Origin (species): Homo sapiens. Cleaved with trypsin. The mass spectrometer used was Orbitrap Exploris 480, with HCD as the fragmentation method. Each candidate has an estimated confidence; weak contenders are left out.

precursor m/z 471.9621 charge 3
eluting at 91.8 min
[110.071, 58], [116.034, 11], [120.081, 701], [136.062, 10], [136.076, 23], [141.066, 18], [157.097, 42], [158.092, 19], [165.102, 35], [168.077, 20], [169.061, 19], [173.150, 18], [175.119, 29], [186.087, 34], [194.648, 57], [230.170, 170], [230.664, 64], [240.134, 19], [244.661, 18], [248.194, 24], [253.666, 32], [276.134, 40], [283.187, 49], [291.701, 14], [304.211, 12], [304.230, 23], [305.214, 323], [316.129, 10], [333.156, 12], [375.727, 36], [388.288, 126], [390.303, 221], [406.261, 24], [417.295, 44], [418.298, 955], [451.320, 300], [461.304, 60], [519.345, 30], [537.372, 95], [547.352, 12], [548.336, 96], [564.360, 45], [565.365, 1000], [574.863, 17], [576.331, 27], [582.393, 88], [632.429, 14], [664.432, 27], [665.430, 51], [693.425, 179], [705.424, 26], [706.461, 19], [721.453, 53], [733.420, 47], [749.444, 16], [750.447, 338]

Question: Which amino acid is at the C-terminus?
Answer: Lysine, K.

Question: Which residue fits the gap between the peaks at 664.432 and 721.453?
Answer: Measured gap 57.021 versus residue mass 57.021: a match to glycine (G).

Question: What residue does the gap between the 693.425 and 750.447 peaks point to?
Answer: Subtraction gives 57.022, which matches the residue mass of glycine (G) (57.021).

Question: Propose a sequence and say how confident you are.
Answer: (tmtpro)-LFQGVNK(tmtpro)
Estimated confidence: 99%

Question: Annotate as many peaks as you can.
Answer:
565.365  b2
418.298  b1
120.081  imm F
750.447  b4
305.214  intact tag
451.320  y1
390.303  a1
693.425  b3
548.336  y2-NH3
537.372  a2
721.453  y4
665.430  a3
283.187  y2 2+
733.420  b4-NH3
157.097  internal GV
276.134  internal FQ
186.087  internal QG
664.432  y3
158.092  internal QG-CO
547.352  b2-H2O
333.156  internal FQG

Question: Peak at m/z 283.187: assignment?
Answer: Ion: y2 2+. m/z: 283.187. Corresponds to the last 2 residues (NK), charge 2+.

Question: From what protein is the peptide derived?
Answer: GRB10-interacting GYF protein 2 (GIGYF2, Q6Y7W6), residues 1124 to 1130.